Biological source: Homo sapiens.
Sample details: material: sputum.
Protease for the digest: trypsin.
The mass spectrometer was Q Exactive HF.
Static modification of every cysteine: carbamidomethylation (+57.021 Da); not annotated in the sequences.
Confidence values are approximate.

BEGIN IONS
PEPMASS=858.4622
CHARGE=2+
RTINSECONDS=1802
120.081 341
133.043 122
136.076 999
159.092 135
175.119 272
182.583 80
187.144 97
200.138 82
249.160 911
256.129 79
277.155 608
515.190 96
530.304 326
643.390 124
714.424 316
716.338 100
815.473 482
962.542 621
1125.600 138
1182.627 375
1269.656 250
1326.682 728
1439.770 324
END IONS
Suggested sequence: LYLGSGYFTAIQNLR [high]
Mods: none
Intensity explained: 90%
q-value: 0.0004
Protein match: Lactotransferrin (LTF, P02788)
Residues: 337-351
Assigned peaks: 136.076 immonium Y; 249.160 a2; 1326.682 y12; 962.542 y8; 277.155 b2; 815.473 y7; 1182.627 y10; 120.081 immonium F; 530.304 y4; 1439.770 y13; 714.424 y6; 175.119 y1; 1269.656 y11; 1125.600 y9; 643.390 y5